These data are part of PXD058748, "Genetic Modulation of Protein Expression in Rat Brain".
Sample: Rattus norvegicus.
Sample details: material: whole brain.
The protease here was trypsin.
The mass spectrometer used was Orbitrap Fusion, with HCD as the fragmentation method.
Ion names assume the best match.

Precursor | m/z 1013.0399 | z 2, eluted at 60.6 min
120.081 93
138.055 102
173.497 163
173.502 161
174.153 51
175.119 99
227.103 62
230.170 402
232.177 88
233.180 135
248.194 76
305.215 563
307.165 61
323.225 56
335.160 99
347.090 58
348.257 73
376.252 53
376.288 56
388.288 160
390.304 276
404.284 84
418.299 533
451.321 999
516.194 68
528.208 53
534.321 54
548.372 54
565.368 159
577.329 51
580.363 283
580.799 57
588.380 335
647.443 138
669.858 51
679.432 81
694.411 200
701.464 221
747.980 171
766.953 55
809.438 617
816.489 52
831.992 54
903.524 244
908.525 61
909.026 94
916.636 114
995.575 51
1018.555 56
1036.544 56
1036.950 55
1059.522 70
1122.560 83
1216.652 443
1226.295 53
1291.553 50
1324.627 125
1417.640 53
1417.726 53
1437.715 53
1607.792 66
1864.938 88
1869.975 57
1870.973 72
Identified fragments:
y1 +K[TMTpro]	451.32
y2 +H	588.38
y3 +L	701.46
y4 +D	816.49
y5 +S	903.52
y6 +D	1018.56
y8 +PT	1216.65
y11 +FED	1607.79
b1 +[TMTpro]-I	418.30
b2 +F	565.37
b3 +E	694.41
b4 +D	809.44
b7 +PTD	1122.56
b9 +SD	1324.63
b10 +L	1437.72
a1	390.30
internal PTDSD	516.19
imm(F)	120.08
whole tag	305.22
Shortlist: {"[TMTpro]-IFEDPTDSDLHK[TMTpro]": "almost certain"}
Modifications: a TMTpro tag on the N-terminus and a TMTpro tag on K12 | Molecular formula: C78[13C]14H143N17[15N]4O29 | Error: -2.9 ppm | Backbone bonds with an ion: 10 of 11 | Precursor neutral mass: 2024.065 Da